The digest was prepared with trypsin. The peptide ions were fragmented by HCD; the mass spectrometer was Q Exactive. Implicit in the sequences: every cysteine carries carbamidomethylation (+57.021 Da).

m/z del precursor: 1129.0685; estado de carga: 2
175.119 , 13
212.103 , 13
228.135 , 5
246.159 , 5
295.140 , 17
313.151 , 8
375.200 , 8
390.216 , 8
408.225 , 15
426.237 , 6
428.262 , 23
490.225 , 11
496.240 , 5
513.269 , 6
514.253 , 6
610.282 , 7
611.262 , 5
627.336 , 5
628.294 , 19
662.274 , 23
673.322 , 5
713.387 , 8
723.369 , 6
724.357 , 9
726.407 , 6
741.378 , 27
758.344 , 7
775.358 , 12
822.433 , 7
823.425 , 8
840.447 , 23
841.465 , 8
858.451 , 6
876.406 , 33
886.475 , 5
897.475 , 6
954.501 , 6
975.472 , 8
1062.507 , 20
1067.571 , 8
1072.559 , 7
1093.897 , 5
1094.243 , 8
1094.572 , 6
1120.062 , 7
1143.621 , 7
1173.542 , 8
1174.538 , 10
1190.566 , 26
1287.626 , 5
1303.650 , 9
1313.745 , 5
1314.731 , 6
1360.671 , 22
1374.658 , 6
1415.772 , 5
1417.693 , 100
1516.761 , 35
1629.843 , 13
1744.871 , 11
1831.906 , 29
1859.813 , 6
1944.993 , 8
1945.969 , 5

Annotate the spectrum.
175.119,y1 +R
246.159,y2 +A
375.200,y3 +E
490.225,y4 +D
662.274,y6 +GD
775.358,y7 +L
876.406,y8 +T
975.472,y9 +V
1062.507,y10 +S
1190.566,y11 +Q
1303.650,y12 +I
1360.671,y13 +G
1417.693,y14 +G
1516.761,y15 +V
1629.843,y16 +L
1744.871,y17 +D
1831.906,y18 +S
1944.993,y19 +L
212.103,b2 +NP
313.151,b3 +T
426.237,b4 +L
513.269,b5 +S
628.294,b6 +D
741.378,b7 +L
840.447,b8 +V
897.475,b9 +G
1067.571,b11 +GI
1173.542,y11-NH3
295.140,b3-H2O
408.225,b4-H2O
496.240,b5-NH3
610.282,b6-H2O
611.262,b6-NH3
723.369,b7-H2O
724.357,b7-NH3
822.433,b8-H2O
823.425,b8-NH3
713.387,a7
1120.062,precursor-H2O(2+)
228.135,internal-GGI
514.253,internal-PTLSD
627.336,internal-PTLSDL
1174.538,y11-NH3 iso1

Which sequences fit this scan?
NPTLSDLVGGIQSVTLGDDEAR
Probability correct: 0.99